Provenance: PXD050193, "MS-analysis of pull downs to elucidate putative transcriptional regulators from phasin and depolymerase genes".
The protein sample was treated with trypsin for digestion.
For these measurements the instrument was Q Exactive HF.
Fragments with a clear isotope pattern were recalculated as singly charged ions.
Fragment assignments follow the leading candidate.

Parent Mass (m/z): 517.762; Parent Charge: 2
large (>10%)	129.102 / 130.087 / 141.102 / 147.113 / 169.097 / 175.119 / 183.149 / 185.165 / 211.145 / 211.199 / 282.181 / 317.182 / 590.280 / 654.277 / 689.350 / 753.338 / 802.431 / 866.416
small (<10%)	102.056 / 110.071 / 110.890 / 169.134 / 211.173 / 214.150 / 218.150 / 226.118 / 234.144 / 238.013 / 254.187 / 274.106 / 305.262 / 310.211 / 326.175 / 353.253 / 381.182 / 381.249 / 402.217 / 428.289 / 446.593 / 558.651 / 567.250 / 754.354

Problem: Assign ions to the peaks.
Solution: y_1 = 147.113; y_2 = 234.144; y_3 = 381.182; y_5 = 567.250; y_6 = 654.277; y_7 = 753.338; b_2 = 169.097; b_3 = 282.181; b_4 = 381.249; y_1-H2O = 129.102; y_1-NH3 = 130.087; y_3-CH4SO = 317.182; y_6-CH4SO = 590.280; y_7-CH4SO = 689.350; y_8-CH4SO = 802.431; a_2 = 141.102; a_3 = 254.187; a_4 = 353.253; int. PL-CO = 183.149; int. PL = 211.145; int. SGE = 274.106; int. PLV = 310.211; immonium E = 102.056

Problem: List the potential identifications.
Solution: APLVSGEM[Oxidation]SK, probability 0.99

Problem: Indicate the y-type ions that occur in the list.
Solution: y1, y2, y3, y5, y6 and y7.

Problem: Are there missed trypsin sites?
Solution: It has none.